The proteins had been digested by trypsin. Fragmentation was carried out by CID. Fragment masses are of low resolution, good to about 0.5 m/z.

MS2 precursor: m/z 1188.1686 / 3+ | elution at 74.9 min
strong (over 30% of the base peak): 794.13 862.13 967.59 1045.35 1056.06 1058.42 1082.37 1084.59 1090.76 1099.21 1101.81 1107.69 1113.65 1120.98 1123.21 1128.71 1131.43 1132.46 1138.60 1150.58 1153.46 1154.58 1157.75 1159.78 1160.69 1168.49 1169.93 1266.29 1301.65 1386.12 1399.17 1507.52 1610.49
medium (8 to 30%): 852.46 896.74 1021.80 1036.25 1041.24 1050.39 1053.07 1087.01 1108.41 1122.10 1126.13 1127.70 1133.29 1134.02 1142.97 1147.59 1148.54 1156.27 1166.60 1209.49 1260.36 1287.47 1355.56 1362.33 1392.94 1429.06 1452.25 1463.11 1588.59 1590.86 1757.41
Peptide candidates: {"YEGTWSN(deam)GLQDGYGVETYGDGGTYQGQWAGGMR with an M+1 precursor": 0.25}
Neutral mass: 3561.484 Da (M+1 peak)
Peak annotations:
852.46,y16++
967.59,y18++
1045.35,y20++
1126.13,b21++
1153.46,y10
1154.58,b22++
1362.33,y26++
1463.11,y28++